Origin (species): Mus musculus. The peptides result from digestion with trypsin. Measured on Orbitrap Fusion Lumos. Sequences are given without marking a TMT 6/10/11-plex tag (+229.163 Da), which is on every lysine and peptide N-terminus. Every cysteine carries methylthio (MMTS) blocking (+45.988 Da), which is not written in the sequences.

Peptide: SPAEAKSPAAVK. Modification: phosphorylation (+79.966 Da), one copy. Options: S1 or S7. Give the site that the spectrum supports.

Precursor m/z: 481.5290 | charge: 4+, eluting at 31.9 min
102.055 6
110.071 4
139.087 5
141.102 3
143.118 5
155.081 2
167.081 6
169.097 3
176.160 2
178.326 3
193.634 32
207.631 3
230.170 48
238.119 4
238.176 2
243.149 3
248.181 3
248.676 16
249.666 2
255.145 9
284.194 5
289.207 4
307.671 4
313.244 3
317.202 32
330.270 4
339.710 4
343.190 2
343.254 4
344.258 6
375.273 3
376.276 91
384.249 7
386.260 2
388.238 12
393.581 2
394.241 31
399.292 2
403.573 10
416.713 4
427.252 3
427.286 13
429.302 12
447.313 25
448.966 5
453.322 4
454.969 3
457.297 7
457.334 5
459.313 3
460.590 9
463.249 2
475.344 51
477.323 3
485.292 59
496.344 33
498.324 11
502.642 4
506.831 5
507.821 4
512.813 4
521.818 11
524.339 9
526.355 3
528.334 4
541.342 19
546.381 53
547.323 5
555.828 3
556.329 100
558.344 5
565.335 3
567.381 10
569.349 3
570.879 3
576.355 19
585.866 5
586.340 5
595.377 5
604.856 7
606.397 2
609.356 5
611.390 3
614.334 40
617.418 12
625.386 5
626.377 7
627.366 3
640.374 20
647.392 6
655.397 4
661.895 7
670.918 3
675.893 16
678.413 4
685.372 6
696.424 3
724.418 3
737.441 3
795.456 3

b1 at 317.202, b3 at 485.292 and b4 at 614.334 can be explained by S7 but not by S1. The modified site is S7, giving SPAEAKS(ph)PAAVK.

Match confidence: 0.99
What each peak is: imm(E) = 102.06; int PA-CO = 141.10; int PA = 169.10; intact tag = 230.17; y2^2 = 238.18; a1 = 289.21; b1 = 317.20; y1 = 376.28; a2 = 386.26; int AK = 429.30; a3 = 457.30; y2-H2O = 457.33; y2 = 475.34; b3 = 485.29; b6-H2O^2 = 512.81; b6^2 = 521.82; y3 = 546.38; b7-H3PO4^2 = 556.33; int EAK = 558.34; y7-H3PO4^2 = 570.88; a4 = 586.34; b8-H3PO4^2 = 604.86; y8-H3PO4^2 = 606.40; b4 = 614.33; y4 = 617.42; b9-H3PO4^2 = 640.37; y9-H3PO4^2 = 670.92; b10-H3PO4^2 = 675.89; b5 = 685.37